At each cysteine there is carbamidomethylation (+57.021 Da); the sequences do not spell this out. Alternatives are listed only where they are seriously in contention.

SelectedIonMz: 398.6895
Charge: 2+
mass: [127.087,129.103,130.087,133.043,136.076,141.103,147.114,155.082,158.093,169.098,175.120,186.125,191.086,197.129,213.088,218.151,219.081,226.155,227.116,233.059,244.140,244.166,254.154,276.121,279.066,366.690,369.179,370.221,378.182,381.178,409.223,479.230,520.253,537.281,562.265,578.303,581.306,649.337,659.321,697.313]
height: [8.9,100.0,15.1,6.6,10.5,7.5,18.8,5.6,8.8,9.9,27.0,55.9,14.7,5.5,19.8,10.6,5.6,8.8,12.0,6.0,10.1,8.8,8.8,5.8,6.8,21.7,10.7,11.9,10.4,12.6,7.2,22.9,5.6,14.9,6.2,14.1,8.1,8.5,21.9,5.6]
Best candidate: M[+15.9949]AVTCAK
Probability correct: 99%
Modifications: oxidation on M1
Elemental formula: C31H57N9O11S2
Calculated monoisotopic mass: 795.3619 Da
Mass error: +3.2 ppm
Precursor neutral mass: 795.364 Da
Fragment matches: 129.103 y1-H2O, 130.087 y1-NH3, 133.043 imm. C(cam), 147.114 y1, 155.082 b2-CH4SO, 191.086 a2, 218.151 y2, 219.081 b2, 366.690 precursor-CH4SO 2+, 378.182 y3, 479.230 y4, 578.303 y5, 649.337 y6

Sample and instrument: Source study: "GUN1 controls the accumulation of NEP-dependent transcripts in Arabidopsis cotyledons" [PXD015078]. Biological source: Arabidopsis thaliana. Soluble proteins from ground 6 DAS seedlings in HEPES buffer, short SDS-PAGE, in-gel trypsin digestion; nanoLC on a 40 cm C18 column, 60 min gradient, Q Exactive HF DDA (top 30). Sample details: strain: Col-0; genotype: wild type; material: seedlings (cotyledons); treatment: none (no lincomycin); time: 6 days after sowing; extract: soluble protein fraction. The protein sample was treated with trypsin for digestion.